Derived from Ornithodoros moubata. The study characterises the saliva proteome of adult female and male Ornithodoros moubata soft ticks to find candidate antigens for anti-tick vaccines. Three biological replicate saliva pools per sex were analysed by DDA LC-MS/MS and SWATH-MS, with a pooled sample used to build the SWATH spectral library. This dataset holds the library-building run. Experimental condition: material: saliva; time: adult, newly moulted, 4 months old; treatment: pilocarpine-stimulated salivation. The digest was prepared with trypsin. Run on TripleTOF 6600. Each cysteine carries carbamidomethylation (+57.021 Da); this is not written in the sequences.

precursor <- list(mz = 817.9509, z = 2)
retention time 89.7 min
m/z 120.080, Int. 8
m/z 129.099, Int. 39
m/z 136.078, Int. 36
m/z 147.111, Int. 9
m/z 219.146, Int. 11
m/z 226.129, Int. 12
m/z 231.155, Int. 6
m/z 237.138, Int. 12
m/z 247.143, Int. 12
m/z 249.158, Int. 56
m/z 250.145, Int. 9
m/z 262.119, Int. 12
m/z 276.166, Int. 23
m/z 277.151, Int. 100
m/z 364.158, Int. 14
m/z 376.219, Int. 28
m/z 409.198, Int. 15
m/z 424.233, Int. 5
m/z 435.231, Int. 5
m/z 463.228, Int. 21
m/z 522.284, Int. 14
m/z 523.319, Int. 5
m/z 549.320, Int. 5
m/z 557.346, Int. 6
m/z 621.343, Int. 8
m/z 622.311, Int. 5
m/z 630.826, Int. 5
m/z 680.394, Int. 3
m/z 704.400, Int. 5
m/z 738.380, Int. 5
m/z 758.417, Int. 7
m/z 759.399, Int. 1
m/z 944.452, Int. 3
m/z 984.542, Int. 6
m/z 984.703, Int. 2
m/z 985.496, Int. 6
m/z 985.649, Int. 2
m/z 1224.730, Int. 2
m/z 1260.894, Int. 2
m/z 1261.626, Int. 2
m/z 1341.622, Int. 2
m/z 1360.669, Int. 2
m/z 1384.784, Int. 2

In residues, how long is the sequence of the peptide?
13 amino acid residues.

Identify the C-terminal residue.
Lysine [K].

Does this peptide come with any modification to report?
None to report.

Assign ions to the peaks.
[(120.080, "imm(F)"), (129.099, "y1-H2O"), (136.078, "imm(Y)"), (147.111, "y1"), (219.146, "internal VF-CO"), (247.143, "internal VF"), (249.158, "a2"), (276.166, "internal FK"), (277.151, "b2"), (364.158, "internal PEH"), (376.219, "b3"), (409.198, "y3"), (435.231, "y7-H2O^2"), (463.228, "internal PEHV"), (522.284, "y4"), (621.343, "y5"), (758.417, "y6")]

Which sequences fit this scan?
YLVFKPEHVLFDK - 99%